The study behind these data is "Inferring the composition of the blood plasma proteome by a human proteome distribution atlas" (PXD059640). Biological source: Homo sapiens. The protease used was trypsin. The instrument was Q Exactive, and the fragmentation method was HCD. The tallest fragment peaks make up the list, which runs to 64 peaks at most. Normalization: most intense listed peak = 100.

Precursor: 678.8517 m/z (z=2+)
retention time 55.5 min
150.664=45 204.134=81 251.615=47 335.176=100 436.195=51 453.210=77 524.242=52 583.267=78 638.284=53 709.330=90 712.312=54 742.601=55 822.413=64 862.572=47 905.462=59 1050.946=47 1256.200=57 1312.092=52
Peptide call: [Formyl]-SVTHANALTVMGK 60%; S[Formyl]VTHANALTVMGK 10%; SVT[Formyl]HANALTVMGK 10%; something else 20%
The site of the modification is ambiguous.
Protein: Band 3 anion transport protein (SLC4A1, P02730) | Protein positions: 731-743 | Protein's organism: Homo sapiens | Precursor neutral mass: 1355.689 Da
Peak assignments, taking the likeliest candidate: [(204.134, "y2"), (335.176, "y3"), (453.210, "b4"), (524.242, "b5"), (638.284, "b6"), (709.330, "b7"), (822.413, "b8"), (905.462, "b9-H2O")]